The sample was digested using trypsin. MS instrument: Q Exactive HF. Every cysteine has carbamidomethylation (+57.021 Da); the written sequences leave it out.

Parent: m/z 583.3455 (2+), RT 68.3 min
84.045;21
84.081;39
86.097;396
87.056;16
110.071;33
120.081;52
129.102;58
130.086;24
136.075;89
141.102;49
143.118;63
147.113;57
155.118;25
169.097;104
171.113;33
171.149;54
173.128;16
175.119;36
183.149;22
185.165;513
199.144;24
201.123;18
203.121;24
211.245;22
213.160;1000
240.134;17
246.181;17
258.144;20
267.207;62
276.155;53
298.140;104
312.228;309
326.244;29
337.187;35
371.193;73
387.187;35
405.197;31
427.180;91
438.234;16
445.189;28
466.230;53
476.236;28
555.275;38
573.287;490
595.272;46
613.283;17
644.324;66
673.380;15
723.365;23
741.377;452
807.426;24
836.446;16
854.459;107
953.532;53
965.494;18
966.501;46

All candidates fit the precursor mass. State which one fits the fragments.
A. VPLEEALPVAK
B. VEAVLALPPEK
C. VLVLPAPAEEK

Option C.

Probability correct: 99%
Assigned peaks:
* 84.05 = imm E-H2O
* 84.08 = imm K-NH3
* 86.10 = imm L/I
* 129.10 = y1-H2O
* 130.09 = y1-NH3
* 141.10 = int(PA-CO)
* 147.11 = y1
* 169.10 = int(PA)
* 185.17 = a2
* 213.16 = b2
* 240.13 = int(APA)
* 258.14 = y2-H2O
* 276.16 = y2
* 298.14 = int(PAE)
* 312.23 = b3
* 326.24 = int(LVL)
* 337.19 = int(PAPA)
* 371.19 = y7 2+
* 387.19 = y3-H2O
* 405.20 = y3
* 427.18 = int(PAEE)
* 466.23 = int(PAPAE)
* 476.24 = y4
* 555.28 = y5-H2O
* 573.29 = y5
* 595.27 = int(PAPAEE)
* 644.32 = y6
* 723.37 = y7-H2O
* 741.38 = y7
* 836.45 = y8-H2O
* 854.46 = y8
* 953.53 = y9